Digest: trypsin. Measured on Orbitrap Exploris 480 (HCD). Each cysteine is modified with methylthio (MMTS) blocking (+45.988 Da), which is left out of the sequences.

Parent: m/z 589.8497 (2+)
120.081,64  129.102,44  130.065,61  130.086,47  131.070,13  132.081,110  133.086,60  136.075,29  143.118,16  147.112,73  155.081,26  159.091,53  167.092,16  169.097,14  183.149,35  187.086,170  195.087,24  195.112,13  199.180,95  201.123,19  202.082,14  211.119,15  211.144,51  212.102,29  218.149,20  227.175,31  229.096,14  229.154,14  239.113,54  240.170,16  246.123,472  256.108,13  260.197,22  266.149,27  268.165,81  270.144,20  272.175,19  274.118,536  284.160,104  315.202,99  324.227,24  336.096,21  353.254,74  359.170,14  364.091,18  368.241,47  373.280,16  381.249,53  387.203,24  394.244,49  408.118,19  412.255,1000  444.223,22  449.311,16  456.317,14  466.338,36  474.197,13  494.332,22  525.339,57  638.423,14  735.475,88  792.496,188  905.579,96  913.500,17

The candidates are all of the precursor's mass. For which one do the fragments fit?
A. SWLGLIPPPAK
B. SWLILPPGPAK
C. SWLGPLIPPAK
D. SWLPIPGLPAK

Answer: C (SWLGPLIPPAK). The number of matched b and y ions is 11 for A, 7 for B, 13 for C and 7 for D.

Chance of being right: 99%
Assigned peaks: y1-H2O (129.102) | y1-NH3 (130.086) | y1 (147.112) | int(GP) (155.081) | imm. W (159.091) | int(PA) (169.097) | int(PL-CO) (183.149) | int(PP) (195.112) | int(LI-CO) (199.180) | y2-NH3 (201.123) | int(PL) (211.144) | y2 (218.149) | int(LI) (227.175) | a2 (246.123) | b2-H2O (256.108) | int(PPA) (266.149) | int(LGP) (268.165) | b2 (274.118) | y3 (315.202) | int(PLI) (324.227) | y7++ (368.241) | int(LGPL) (381.249) | b3 (387.203) | y4-H2O (394.244) | y4 (412.255) | b4 (444.223) | y5 (525.339) | y6 (638.423) | y7 (735.475) | y8 (792.496) | y9 (905.579)